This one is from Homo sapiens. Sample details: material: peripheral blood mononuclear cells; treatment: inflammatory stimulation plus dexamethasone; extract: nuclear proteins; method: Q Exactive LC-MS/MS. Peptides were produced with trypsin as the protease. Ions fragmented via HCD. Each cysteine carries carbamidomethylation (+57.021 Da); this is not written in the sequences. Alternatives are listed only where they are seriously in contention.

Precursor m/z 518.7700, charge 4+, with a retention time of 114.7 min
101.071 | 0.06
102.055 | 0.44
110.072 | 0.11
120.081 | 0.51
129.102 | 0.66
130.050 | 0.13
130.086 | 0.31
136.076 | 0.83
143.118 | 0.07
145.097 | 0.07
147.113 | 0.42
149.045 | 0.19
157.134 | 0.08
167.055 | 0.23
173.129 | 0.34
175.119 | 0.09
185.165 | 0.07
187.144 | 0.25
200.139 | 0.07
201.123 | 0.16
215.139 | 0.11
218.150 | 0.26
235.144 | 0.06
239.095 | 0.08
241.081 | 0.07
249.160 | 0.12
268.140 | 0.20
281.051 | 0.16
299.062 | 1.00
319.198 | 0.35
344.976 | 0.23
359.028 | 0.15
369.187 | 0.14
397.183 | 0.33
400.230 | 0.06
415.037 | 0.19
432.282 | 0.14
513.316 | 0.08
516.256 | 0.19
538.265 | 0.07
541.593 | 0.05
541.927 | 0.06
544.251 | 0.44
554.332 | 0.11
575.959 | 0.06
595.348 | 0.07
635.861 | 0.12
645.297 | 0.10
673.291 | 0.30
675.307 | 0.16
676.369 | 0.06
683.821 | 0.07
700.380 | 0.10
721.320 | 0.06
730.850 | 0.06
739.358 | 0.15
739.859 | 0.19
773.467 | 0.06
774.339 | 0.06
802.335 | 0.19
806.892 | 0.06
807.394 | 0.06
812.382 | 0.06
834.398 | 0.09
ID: [Gln->pyro-Glu]-QREFEEYIRDKYITAK (90%)
Chemical formula: C94H142N24O29
Theoretical neutral mass: 2071.0375 Da
Intensity explained: 65%
Species: Homo sapiens
Observed mass: 2071.051 Da
Order not shown by the fragments: Q1-R2, I8-D10
Fragment matches:
- 101.071: immonium Q
- 102.055: immonium E
- 120.081: immonium F
- 129.102: y1-H2O+
- 130.086: y1-NH3+
- 136.076: immonium Y
- 147.113: y1+
- 187.144: internal-IT-CO
- 200.139: y2-H2O+
- 201.123: y2-NH3+
- 215.139: internal-IT
- 218.150: y2+
- 268.140: b2+
- 319.198: y3+
- 369.187: a3+
- 397.183: b3+
- 400.230: internal-RDK
- 432.282: y4+
- 513.316: internal-IRDK
- 516.256: a4+
- 544.251: b4+
- 554.332: y9++
- 595.348: y5+
- 635.861: y10++
- 645.297: a5+
- 673.291: b5+
- 675.307: b10++
- 700.380: y11++
- 730.850: b11-NH3++
- 739.358: b11++
- 739.859: b11++ iso1
- 774.339: a6+
- 802.335: b6+
- 812.382: b12-NH3++